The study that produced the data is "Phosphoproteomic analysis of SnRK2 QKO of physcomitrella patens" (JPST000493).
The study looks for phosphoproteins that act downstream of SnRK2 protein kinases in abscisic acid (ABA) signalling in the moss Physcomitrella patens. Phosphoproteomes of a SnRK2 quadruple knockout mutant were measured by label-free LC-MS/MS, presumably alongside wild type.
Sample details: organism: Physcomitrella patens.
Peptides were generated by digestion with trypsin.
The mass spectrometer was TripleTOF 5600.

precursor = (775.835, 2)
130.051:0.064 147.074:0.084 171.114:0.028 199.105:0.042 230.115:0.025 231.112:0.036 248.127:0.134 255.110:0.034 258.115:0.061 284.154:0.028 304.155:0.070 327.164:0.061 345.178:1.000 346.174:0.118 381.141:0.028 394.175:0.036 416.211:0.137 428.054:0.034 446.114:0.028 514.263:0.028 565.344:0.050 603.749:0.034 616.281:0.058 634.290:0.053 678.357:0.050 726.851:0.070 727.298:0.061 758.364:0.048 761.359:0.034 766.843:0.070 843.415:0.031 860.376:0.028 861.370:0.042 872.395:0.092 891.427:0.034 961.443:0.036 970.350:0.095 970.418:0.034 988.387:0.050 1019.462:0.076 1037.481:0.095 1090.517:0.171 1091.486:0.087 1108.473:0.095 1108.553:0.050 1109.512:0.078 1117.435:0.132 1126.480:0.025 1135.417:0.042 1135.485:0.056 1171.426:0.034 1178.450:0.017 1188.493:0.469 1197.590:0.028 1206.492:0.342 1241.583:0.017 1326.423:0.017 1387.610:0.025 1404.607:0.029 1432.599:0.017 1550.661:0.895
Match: EGS(+79.97)QLHQQFAPTQ, high
PTMs: phosphorylation on S3
Calculated mass: 1549.6562 Da
Matched intensity: 65%
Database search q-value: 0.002
Observed mass: 1549.655 Da
Specificity: one end was not made by the enzyme
Interpreted peaks: 345.178 is y3; 1550.661 is prec; 1188.493 is b10-H2O; 1206.492 is b10; 416.211 is y4; 248.127 is y2; 1117.435 is b9-H2O; 1037.481 is b9-H3PO4; 147.074 is y1; 726.851 is prec-H3PO4^2; 766.843 is prec-H2O^2; 130.051 is y1-NH3; 327.164 is y3-H2O; 634.290 is b6-H3PO4; 988.387 is b8; 603.749 is b10^2; 1404.607 is b12; 1197.590 is y10; 230.115 is y2-H2O